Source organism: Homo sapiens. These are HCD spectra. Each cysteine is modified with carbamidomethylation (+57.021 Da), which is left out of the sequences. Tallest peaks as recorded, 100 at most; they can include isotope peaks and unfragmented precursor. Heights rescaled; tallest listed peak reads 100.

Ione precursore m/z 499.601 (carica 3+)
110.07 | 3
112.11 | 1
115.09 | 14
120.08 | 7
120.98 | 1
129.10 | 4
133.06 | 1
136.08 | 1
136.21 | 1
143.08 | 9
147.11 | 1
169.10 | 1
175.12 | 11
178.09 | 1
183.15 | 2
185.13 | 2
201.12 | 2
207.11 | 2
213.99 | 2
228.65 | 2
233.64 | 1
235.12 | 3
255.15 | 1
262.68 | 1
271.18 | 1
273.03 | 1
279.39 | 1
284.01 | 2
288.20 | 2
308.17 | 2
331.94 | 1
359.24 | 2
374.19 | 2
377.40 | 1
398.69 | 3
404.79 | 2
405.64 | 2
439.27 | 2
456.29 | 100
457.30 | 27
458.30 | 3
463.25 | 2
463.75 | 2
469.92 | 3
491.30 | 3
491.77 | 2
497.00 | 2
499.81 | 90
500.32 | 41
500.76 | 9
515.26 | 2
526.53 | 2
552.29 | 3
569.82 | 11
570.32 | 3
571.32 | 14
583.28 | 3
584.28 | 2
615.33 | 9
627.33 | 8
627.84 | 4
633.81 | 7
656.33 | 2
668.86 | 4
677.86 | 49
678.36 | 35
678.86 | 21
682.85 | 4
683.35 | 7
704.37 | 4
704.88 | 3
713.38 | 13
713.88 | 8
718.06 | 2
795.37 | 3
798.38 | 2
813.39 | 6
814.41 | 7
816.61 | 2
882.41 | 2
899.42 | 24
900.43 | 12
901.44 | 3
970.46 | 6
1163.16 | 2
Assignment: AATN[Deamidated]RPNSIDPALR, 0.99
Modified residues: deamidation on N4 | Calculated mass: 1495.7743 Da | Bond coverage: 11 of 13 | Protein: Transitional endoplasmic reticulum ATPase (VCP, P55072) | Location: 345-358 | Protein's organism: Homo sapiens | Observed mass: 1495.781 Da
Explained peaks:
m/z 175.12: y1+ +R
m/z 288.20: y2+ +L
m/z 359.24: y3+ +A
m/z 456.29: y4+ +P
m/z 228.65: y4++
m/z 571.32: y5+ +D
m/z 491.77: y9++
m/z 569.82: y10++ +R
m/z 627.33: y11++ +N[Deamidated]
m/z 677.86: y12++ +T
m/z 713.38: y13++ +A
m/z 143.08: b2+ +AA
m/z 515.26: b5+ +TN[Deamidated]R
m/z 813.39: b8+ +PNS
m/z 271.18: y2-NH3+
m/z 439.27: y4-NH3+
m/z 704.37: y13-H2O++
m/z 795.37: b8-H2O+
m/z 115.09: a2+
m/z 169.10: PA internal
m/z 185.13: AL internal
m/z 201.12: SI internal
m/z 457.30: y4+ isotope
m/z 458.30: y4+ 2nd isotope
m/z 678.36: y12++ isotope
m/z 678.86: y12++ 2nd isotope
m/z 704.88: y13-H2O++ isotope
m/z 713.88: y13++ isotope